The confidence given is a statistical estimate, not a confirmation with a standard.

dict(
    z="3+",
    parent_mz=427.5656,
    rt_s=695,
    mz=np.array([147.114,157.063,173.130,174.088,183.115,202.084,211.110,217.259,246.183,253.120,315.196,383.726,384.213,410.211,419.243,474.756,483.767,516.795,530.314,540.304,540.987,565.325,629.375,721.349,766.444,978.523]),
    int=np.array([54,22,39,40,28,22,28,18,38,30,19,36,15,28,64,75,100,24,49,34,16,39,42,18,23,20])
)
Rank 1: NSLEAHVFHVK (confidence 99%)
Modified residues: none; Elemental formula: C58H89N17O16; Precursor mass error: +6.0 ppm; Share of listed intensity explained: 60%; Bond coverage: 8 of 10; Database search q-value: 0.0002; Source protein: Heat shock 70 kDa protein 6 (HSPA6, P17066); Position in protein: 542-552; Observed mass: 1279.675 Da; Order taken from the database: N1-S2, F8-H9
Marked peaks: 483.767 y8²⁺; 474.756 y8-H2O²⁺; 419.243 y7²⁺; 147.114 y1; 530.314 y4; 174.088 a2; 246.183 y2; 383.726 y6²⁺; 540.304 y9²⁺; 766.444 y6; 202.084 b2; 315.196 y5²⁺

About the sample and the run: In terms of species, the sample is from Homo sapiens. Sample conditions: strain: MDA-MB-231; material: cells; genotype: stable expression of Flag-UFL1; treatment: MG132; anti-Flag pull-down of Flag-UFL1; time: 6 h MG132; extract: anti-Flag immunoprecipitate, in-gel tryptic digest. Protease: trypsin. The spectra come from Q Exactive, and fragmentation was by HCD.